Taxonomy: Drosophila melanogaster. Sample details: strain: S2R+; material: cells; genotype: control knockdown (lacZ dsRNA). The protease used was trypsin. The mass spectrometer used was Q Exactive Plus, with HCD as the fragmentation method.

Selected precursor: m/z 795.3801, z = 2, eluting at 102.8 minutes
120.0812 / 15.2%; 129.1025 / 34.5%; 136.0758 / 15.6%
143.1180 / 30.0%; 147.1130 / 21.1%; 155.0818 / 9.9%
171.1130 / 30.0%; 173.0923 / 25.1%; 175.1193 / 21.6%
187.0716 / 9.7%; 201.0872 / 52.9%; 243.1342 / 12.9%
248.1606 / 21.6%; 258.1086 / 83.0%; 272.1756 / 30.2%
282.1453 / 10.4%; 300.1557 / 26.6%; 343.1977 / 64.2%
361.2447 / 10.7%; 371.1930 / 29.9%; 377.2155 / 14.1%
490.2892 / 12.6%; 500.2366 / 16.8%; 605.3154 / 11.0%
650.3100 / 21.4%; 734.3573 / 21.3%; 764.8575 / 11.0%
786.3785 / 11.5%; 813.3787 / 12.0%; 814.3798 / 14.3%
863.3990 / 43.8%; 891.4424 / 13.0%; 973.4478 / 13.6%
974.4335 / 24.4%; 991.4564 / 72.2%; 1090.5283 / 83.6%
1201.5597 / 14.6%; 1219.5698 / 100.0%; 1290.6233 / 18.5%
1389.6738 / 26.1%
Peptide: AEGIEVQEEDELTK (prob. 0.99)
Formula: C66H108N16O29
Theoretical neutral mass: 1588.7468 Da
Share of listed intensity explained: 82%
Cleavages seen: 12 of 13
Protein's organism: Drosophila melanogaster
Precursor neutral mass: 1588.746 Da
Order not shown by the fragments: A1-E2
Peaks accounted for:
120.0812 / 15.2% n/a; 129.1025 / 34.5% y1-H2O; 136.0758 / 15.6% n/a
143.1180 / 30.0% int. GI-CO; 147.1130 / 21.1% y1; 155.0818 / 9.9% n/a
171.1130 / 30.0% int. GI; 173.0923 / 25.1% a2; 175.1193 / 21.6% n/a
187.0716 / 9.7% int. EG; 201.0872 / 52.9% b2; 243.1342 / 12.9% int. IE
248.1606 / 21.6% y2; 258.1086 / 83.0% b3; 272.1756 / 30.2% n/a
282.1453 / 10.4% int. EGI-H2O; 300.1557 / 26.6% int. EGI; 343.1977 / 64.2% a4
361.2447 / 10.7% y3; 371.1930 / 29.9% b4; 377.2155 / 14.1% n/a
490.2892 / 12.6% y4; 500.2366 / 16.8% b5; 605.3154 / 11.0% y5
650.3100 / 21.4% n/a; 734.3573 / 21.3% y6; 764.8575 / 11.0% n/a
786.3785 / 11.5% precursor-H2O(2+); 813.3787 / 12.0% n/a; 814.3798 / 14.3% n/a
863.3990 / 43.8% y7; 891.4424 / 13.0% n/a; 973.4478 / 13.6% y8-H2O
974.4335 / 24.4% y8-NH3; 991.4564 / 72.2% y8; 1090.5283 / 83.6% y9
1201.5597 / 14.6% y10-H2O; 1219.5698 / 100.0% y10; 1290.6233 / 18.5% n/a
1389.6738 / 26.1% y12